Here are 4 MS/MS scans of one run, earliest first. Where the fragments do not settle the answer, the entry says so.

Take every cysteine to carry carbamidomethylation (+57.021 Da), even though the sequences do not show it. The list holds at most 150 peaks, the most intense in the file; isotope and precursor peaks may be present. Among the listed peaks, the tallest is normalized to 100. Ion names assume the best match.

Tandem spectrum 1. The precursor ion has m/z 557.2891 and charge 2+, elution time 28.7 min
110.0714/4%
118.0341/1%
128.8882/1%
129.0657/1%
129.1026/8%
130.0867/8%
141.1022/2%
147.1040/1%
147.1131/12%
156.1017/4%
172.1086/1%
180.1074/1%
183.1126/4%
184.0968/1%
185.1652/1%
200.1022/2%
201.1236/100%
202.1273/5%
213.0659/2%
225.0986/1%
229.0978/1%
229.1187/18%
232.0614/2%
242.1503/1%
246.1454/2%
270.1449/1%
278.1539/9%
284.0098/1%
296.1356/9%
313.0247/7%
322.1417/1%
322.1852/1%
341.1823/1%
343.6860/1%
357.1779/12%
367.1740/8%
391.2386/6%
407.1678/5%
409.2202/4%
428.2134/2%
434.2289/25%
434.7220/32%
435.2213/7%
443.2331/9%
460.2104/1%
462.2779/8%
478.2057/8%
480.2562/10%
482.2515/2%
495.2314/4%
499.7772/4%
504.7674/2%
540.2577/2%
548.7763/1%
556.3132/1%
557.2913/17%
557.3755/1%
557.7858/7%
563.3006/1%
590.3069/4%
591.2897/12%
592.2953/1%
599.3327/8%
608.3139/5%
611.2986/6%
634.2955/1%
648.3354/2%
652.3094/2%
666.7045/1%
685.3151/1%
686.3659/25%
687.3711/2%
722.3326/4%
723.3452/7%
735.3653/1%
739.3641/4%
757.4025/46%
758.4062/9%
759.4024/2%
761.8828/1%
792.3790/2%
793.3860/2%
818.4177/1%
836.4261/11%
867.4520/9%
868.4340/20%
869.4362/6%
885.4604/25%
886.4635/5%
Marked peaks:
- 147.1131: y1 +K
- 278.1539: y2 +M
- 391.2386: y3 +L
- 462.2779: y4 +A
- 599.3327: y5 +H
- 686.3659: y6 +S
- 343.6860: y6²⁺
- 757.4025: y7 +A
- 885.4604: y8 +Q
- 443.2331: y8²⁺
- 499.7772: y9²⁺ +I
- 229.1187: b2 +DI
- 357.1779: b3 +Q
- 428.2134: b4 +A
- 652.3094: b6 +SH
- 723.3452: b7 +A
- 836.4261: b8 +L
- 129.1026: y1-H2O
- 130.0867: y1-NH3
- 867.4520: y8-H2O
- 868.4340: y8-NH3
- 434.2289: y8-H2O²⁺
- 434.7220: y8-NH3²⁺
- 634.2955: b6-H2O
- 818.4177: b8-H2O
- 201.1236: a2
- 548.7763: prec-NH3²⁺
- 557.2913: prec²⁺
- 172.1086: int QA-CO
- 200.1022: int QA
- 225.0986: int SH
- 242.1503: int IQ
- 296.1356: int ASH
- 322.1852: int HAL
- 367.1740: int ASHA
- 409.2202: int SHAL
- 110.0714: Imm-H
- 202.1273: a2+i
- 435.2213: y8-NH3²⁺+i
- 687.3711: y6+i
- 758.4062: y7+i
- 869.4362: y8-NH3+i
- 886.4635: y8+i
Likeliest peptide: DIQASHALMK
ID confidence: high
Mods: none

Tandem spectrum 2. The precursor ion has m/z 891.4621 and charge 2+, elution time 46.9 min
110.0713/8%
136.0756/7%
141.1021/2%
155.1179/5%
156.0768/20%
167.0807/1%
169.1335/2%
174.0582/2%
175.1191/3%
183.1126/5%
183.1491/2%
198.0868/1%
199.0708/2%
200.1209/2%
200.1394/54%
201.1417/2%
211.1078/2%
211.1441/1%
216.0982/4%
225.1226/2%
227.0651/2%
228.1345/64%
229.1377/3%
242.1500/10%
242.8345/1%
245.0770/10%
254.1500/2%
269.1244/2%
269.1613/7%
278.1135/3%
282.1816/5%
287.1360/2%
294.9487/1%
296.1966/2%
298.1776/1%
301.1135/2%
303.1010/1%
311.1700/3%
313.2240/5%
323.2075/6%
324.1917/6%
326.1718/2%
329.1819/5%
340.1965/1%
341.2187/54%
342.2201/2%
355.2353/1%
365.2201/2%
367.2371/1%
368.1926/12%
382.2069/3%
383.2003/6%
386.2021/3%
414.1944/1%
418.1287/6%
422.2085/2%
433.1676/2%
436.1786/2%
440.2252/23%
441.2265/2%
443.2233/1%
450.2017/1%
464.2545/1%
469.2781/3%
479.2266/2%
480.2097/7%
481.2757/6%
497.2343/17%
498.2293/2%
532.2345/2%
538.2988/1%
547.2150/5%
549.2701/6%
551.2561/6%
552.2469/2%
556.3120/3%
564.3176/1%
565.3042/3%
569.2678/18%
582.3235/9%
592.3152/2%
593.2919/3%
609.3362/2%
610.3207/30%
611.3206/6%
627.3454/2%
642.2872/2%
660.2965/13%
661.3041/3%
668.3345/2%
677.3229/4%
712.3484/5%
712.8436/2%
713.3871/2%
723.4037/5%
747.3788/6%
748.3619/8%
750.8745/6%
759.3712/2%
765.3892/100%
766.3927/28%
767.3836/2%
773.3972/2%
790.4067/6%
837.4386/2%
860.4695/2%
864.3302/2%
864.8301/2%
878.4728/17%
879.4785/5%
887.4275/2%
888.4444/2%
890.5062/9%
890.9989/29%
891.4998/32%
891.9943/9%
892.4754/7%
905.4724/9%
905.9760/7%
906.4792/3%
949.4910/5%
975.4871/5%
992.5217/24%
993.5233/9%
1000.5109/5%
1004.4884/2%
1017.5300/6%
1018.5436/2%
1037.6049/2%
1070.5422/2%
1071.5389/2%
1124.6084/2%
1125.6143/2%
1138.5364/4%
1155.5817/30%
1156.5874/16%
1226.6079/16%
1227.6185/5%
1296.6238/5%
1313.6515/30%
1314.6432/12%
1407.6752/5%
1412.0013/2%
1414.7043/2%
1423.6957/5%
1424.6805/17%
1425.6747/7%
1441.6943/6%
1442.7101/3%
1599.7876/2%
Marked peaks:
- 156.0768: y1 +H
- 269.1613: y2 +I
- 383.2003: y3 +N
- 440.2252: y4 +G
- 569.2678: y5 +E
- 668.3345: y6 +V
- 765.3892: y7 +P
- 878.4728: y8 +L
- 992.5217: y9 +N
- 1155.5817: y10 +Y
- 1226.6079: y11 +A
- 1313.6515: y12 +S
- 1441.6943: y13 +Q
- 228.1345: b2 +NL
- 341.2187: b3 +I
- 469.2781: b4 +Q
- 556.3120: b5 +S
- 627.3454: b6 +A
- 790.4067: b7 +Y
- 1017.5300: b9 +NL
- 551.2561: y5-H2O
- 552.2469: y5-NH3
- 747.3788: y7-H2O
- 748.3619: y7-NH3
- 860.4695: y8-H2O
- 975.4871: y9-NH3
- 1138.5364: y10-NH3
- 1296.6238: y12-NH3
- 1423.6957: y13-H2O
- 1424.6805: y13-NH3
- 712.3484: y13-H2O²⁺
- 211.1078: b2-NH3
- 323.2075: b3-H2O
- 324.1917: b3-NH3
- 538.2988: b5-H2O
- 609.3362: b6-H2O
- 610.3207: b6-NH3
- 887.4275: b8-NH3
- 1000.5109: b9-NH3
- 200.1394: a2
- 313.2240: a3
- 183.1491: int LP-CO
- 198.0868: int QS-H2O
- 211.1441: int LP
- 216.0982: int QS
- 242.1500: int IQ
- 269.1244: int QSA-H2O
- 278.1135: int YN
- 287.1360: int QSA
- 301.1135: int EGN
- 311.1700: int IQS-H2O
- 326.1718: int PVE
- 329.1819: int IQS
- 355.2353: int LIQ
- 450.2017: int QSAY
- 497.2343: int PVEGN
- 110.0713: Imm-H
- 136.0756: Imm-Y
- 201.1417: a2+i
- 229.1377: b2+i
- 342.2201: b3+i
- 441.2265: y4+i
- 611.3206: b6-NH3+i
- 712.8436: y13-H2O²⁺+i
- 766.3927: y7+i
- 879.4785: y8+i
- 993.5233: y9+i
- 1156.5874: y10+i
- 1227.6185: y11+i
- 1425.6747: y13-NH3+i
- 1442.7101: y13+i
Likeliest peptide: NLIQSAYNLPVEGNIH
ID confidence: high
Mods: none

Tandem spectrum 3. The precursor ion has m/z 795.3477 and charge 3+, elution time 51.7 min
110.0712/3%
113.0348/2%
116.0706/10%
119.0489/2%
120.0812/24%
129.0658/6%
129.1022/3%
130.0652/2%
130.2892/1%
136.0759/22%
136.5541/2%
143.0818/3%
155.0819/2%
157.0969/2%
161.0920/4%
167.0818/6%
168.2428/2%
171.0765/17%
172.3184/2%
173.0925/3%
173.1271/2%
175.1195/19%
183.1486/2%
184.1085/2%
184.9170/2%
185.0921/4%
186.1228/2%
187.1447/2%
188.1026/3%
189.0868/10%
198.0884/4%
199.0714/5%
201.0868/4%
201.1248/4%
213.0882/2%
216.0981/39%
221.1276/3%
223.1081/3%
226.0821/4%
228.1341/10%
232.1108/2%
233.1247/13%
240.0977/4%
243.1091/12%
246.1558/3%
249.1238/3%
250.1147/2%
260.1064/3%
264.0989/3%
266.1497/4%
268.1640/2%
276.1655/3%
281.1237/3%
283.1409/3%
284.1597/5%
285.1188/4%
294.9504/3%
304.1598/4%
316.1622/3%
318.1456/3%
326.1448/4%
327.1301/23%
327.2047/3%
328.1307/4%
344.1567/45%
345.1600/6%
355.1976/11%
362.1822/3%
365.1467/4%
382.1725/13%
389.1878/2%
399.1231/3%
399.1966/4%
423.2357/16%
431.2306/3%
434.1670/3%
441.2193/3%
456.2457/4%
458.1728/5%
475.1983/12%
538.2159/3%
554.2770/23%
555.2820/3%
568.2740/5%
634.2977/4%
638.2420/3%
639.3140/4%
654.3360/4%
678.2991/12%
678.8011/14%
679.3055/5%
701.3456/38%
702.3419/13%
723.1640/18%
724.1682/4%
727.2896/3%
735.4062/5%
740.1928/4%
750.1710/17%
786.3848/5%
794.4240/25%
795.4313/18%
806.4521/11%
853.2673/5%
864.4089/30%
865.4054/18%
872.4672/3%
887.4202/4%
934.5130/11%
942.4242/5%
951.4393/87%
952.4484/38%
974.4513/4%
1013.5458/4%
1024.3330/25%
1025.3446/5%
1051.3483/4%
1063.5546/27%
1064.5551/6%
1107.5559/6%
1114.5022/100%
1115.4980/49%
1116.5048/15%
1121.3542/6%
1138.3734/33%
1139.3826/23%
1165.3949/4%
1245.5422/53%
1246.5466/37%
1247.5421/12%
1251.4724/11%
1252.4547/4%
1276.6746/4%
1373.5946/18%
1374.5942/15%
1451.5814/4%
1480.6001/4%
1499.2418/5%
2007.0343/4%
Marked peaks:
- 175.1195: y1 +R
- 276.1655: y2 +T
- 423.2357: y3 +F
- 554.2770: y4 +M
- 701.3456: y5 +F
- 864.4089: y6 +Y
- 951.4393: y7 +S
- 1114.5022: y8 +Y
- 1245.5422: y9 +M
- 1373.5946: y10 +Q
- 678.2991: y10-H2O²⁺
- 199.0714: b2-H2O
- 189.0868: a2
- 188.1026: int TN-CO
- 198.0884: int TN-H2O
- 216.0981: int TN
- 221.1276: int FT-CO
- 232.1108: int QM-CO
- 243.1091: int NQ
- 249.1238: int FT
- 260.1064: int QM
- 326.1448: int TNQ-H2O
- 344.1567: int TNQ
- 475.1983: int TNQM
- 120.0812: Imm-F
- 136.0759: Imm-Y
- 345.1600: int TNQ+i
- 555.2820: y4+i
- 678.8011: y10-H2O²⁺+i
- 679.3055: y10-H2O²⁺+2i
- 865.4054: y6+i
- 952.4484: y7+i
- 1115.4980: y8+i
- 1116.5048: y8+2i
- 1246.5466: y9+i
- 1247.5421: y9+2i
- 1374.5942: y10+i
Likeliest peptide: TDFFQ(deam)RTNQMYSYFMFTR
ID confidence: very low
Competing matches: TDFFQRTN(deam)QMYSYFMFTR (very low); TDFFQRTNQMYSYFMFTR picked at isotope +1 (very low); TDFFQRTNQ(deam)MYSYFMFTR (very low)

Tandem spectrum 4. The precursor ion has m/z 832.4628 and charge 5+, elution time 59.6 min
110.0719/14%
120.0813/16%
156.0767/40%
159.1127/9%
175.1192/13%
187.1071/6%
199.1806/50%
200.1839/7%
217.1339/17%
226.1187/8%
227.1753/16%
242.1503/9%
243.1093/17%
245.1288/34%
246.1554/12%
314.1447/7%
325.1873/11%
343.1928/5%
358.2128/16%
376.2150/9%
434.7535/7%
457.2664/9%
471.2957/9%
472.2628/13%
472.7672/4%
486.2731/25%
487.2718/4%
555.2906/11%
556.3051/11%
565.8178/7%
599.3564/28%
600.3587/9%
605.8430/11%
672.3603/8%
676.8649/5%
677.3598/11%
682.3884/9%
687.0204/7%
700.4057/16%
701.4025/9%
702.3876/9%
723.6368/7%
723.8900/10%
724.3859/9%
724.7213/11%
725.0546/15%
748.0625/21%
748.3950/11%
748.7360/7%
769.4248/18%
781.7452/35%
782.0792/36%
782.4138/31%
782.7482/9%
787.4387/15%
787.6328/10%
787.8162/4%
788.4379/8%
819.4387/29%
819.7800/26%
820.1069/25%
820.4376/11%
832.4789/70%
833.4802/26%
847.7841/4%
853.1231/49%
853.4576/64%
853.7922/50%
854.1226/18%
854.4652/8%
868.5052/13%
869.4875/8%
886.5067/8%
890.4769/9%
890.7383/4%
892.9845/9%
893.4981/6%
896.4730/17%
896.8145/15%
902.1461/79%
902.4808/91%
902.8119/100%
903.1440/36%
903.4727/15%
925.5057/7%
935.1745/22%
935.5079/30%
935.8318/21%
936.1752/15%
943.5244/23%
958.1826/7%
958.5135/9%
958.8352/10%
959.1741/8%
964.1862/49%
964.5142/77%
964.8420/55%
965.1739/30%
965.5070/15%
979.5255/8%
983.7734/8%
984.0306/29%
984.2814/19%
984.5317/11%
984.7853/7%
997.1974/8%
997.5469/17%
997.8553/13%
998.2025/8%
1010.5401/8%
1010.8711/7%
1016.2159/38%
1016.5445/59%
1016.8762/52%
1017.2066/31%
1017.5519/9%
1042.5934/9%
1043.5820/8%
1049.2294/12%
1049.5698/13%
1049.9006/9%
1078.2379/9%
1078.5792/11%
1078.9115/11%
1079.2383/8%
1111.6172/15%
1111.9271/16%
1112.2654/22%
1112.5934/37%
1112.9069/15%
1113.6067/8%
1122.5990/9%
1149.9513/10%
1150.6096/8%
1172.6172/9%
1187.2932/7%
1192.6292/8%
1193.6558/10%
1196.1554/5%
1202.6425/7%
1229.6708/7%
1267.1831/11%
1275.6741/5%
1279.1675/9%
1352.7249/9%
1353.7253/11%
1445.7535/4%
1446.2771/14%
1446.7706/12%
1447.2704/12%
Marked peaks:
- 156.0767: y1 +H
- 243.1093: y2 +S
- 314.1447: y3 +A
- 555.2906: y5 +IQ
- 892.9845: y15²⁺
- 748.0625: y20³⁺
- 781.7452: y21³⁺ +T
- 819.4387: y22³⁺ +L
- 1279.1675: y23²⁺ +T
- 853.1231: y23³⁺
- 1352.7249: y24²⁺ +F
- 902.1461: y24³⁺
- 935.1745: y25³⁺ +V
- 1445.7535: y26²⁺ +S
- 964.1862: y26³⁺
- 997.1974: y27³⁺ +V
- 1016.2159: y28³⁺ +G
- 1049.2294: y29³⁺ +V
- 1078.2379: y30³⁺ +S
- 1111.9271: y31³⁺ +T
- 227.1753: b2 +LI
- 471.2957: b4 +PF
- 199.1806: a2
- 159.1127: int SV-CO
- 187.1071: int SV
- 217.1339: int PF-CO
- 242.1503: int IQ
- 245.1288: int PF
- 358.2128: int IPF
- 486.2731: int PFIQ
- 599.3564: int PFIQL
- 700.4057: int PFIQLT
- 110.0719: Imm-H
- 120.0813: Imm-F
- 200.1839: a2+i
- 487.2718: int PFIQ+i
- 600.3587: int PFIQL+i
- 701.4025: int PFIQLT+i
- 748.3950: y20³⁺+i
- 748.7360: y20³⁺+2i
- 782.0792: y21³⁺+i
- 782.4138: y21³⁺+2i
- 782.7482: y21³⁺+3i
- 819.7800: y22³⁺+i
- 820.1069: y22³⁺+2i
- 820.4376: y22³⁺+3i
- 853.4576: y23³⁺+i
- 853.7922: y23³⁺+2i
- 854.1226: y23³⁺+3i
- 902.4808: y24³⁺+i
- 902.8119: y24³⁺+2i
- 903.1440: y24³⁺+3i
- 935.5079: y25³⁺+i
- 964.5142: y26³⁺+i
- 964.8420: y26³⁺+2i
- 965.1739: y26³⁺+3i
- 1016.5445: y28³⁺+i
- 1016.8762: y28³⁺+2i
- 1017.2066: y28³⁺+3i
- 1049.5698: y29³⁺+i
- 1049.9006: y29³⁺+2i
- 1078.5792: y30³⁺+i
- 1078.9115: y30³⁺+2i
- 1079.2383: y30³⁺+3i
- 1112.2654: y31³⁺+i
- 1112.5934: y31³⁺+2i
Likeliest peptide: LIPFIQLTSVGVSVFTLTALSADRYKAIVRPMDIQASH
ID confidence: high
Mods: none

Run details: The sample material stems from Homo sapiens. Method used for fragmentation: HCD.